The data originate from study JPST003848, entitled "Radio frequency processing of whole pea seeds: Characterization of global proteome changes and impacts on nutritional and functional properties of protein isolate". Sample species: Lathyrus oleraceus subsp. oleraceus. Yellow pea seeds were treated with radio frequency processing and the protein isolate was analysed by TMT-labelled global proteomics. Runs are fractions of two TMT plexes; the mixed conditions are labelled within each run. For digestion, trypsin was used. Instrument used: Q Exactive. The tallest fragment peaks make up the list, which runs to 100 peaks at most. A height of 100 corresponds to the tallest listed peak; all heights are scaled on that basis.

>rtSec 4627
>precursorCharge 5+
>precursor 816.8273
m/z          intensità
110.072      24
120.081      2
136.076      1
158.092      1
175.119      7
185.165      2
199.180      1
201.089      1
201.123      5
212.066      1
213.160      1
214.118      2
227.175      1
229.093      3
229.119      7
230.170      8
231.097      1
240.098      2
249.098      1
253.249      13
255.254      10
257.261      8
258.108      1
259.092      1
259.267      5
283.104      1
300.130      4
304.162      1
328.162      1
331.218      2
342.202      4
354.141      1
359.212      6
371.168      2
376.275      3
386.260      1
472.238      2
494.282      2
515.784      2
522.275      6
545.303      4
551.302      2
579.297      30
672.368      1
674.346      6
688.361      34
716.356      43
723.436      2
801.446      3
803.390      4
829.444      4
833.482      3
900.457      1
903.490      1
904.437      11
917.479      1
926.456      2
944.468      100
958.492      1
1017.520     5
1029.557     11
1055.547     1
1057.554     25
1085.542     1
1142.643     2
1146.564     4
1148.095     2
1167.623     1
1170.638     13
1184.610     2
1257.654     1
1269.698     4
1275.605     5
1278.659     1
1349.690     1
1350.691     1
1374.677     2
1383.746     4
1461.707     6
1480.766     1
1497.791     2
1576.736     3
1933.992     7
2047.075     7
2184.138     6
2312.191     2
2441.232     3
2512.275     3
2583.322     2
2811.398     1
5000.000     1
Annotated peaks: y1 +R = 175.119, y2 +E = 304.162, y4 +QL = 545.303, y5 +E = 674.346, y6 +E = 803.390, y7 +T = 904.437, y8 +I = 1017.520, y9 +E = 1146.564, y10 +E = 1275.605, y11 +V = 1374.677, y12 +S = 1461.707, y13 +D = 1576.736, y14 +K(tmt) = 1933.992, y15 +L = 2047.075, y16 +H = 2184.138, y17 +Q = 2312.191, y18 +E = 2441.232, y19 +A = 2512.275, y20 +A = 2583.322, y22 +NN = 2811.398, b1 +(tmt)-E = 359.212, b2 +Y = 522.275, b3 +G = 579.297, b4 +H = 716.356, b5 +I = 829.444, b6 +D = 944.468, b7 +I = 1057.554, b8 +L = 1170.638, b9 +V = 1269.698, b10 +N = 1383.746, b11 +N = 1497.791, y1-NH3 = 158.092, y14-H2O++ = 958.492, y17-NH3++ = 1148.095, b6-H2O = 926.456, b11-NH3 = 1480.766, a1 = 331.218, a2 = 494.282, a3 = 551.302, a4 = 688.361, a5 = 801.446, a7 = 1029.557, a8 = 1142.643, LV-CO internal = 185.165, IL-CO internal = 199.180, ID-CO internal = 201.123, LV internal = 213.160, VN internal = 214.118, IL internal = 227.175, NN internal = 229.093, ID internal = 229.119, TE internal = 231.097, EQ-H2O internal = 240.098, EQ internal = 258.108, EE internal = 259.092, NNA internal = 300.130, VNN internal = 328.162, IDI internal = 342.202, NNAA internal = 371.168, HLK(tmt)D internal = 723.436, imm. H = 110.072, imm. Y = 136.076, cleaved tag = 230.170
Potential peptides: {"(tmt)-EYGHIDILVNNAAEQHLK(tmt)DSVEEITEEQLER": 0.99}
Formula: C171[13C]8H285N45[15N]2O61; Calculated mass: 4079.0853 Da; Matched intensity: 87%; Source protein: NADPH-dependent aldehyde reductase 1 (KIW84_040221, A0A9D4X4R2); Location: 123-153; Neutral mass: 4079.100 Da